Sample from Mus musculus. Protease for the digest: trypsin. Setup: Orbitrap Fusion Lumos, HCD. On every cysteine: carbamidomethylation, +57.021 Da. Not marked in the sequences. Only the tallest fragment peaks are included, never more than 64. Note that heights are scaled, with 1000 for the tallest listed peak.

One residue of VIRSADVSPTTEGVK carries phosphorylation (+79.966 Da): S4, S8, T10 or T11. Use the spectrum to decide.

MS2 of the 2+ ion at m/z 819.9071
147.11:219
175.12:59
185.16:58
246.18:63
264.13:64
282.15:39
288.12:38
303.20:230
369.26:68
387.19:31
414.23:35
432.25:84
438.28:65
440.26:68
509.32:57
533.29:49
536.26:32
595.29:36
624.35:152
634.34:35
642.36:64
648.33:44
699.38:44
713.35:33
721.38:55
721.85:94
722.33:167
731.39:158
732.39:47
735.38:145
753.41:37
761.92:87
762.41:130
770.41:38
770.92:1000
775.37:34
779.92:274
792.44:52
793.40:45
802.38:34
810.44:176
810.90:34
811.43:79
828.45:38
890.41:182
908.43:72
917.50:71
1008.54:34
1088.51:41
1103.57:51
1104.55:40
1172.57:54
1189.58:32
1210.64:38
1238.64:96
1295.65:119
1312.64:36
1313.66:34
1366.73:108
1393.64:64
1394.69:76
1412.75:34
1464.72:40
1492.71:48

b6 at 722.33, y9 at 917.50 and y11 at 1103.57 can be matched with the modification on S4, but not with it on S8. b6 at 722.33, y7 at 731.39 and b8 at 908.43 will fit S4 but will not fit T10. Agreement with b6 at 722.33, y7 at 731.39 and b8 at 908.43 is found for S4 but not for T11. The site of modification is S4; the peptide is VIRS[+79.9663]ADVSPTTEGVK.

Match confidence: confident
Matched peaks: 770.92 = parent-H3PO4²⁺ | 303.20 = y3 | 147.11 = y1 | 890.41 = b8-H2O | 810.44 = b8-H3PO4 | 722.33 = b6 | 731.39 = y7 | 624.35 = b6-H3PO4 | 1295.65 = b13-H3PO4 | 1238.64 = b12-H3PO4 | 432.25 = y4 | 908.43 = b8 | 917.50 = y9 | 369.26 = b3 | 438.28 = b4-H3PO4 | 1393.64 = b13 | 246.18 = y2 | 185.16 = a2 | 509.32 = b5-H3PO4 | 721.38 = y14-H3PO4²⁺ | 1172.57 = y12-H3PO4 | 1103.57 = y11 | 533.29 = y5 | 1492.71 = b14 | 648.33 = b13-H3PO4²⁺ | 1088.51 = b10-H2O | 1464.72 = a14 | 288.12 = int TEG | 595.29 = b11-H2O²⁺ | 414.23 = y4-H2O | 634.34 = y6 | 810.90 = parent-H2O²⁺ | 1008.54 = b10-H3PO4 | 1189.58 = b11-H2O | 536.26 = b4 | 387.19 = int SPTT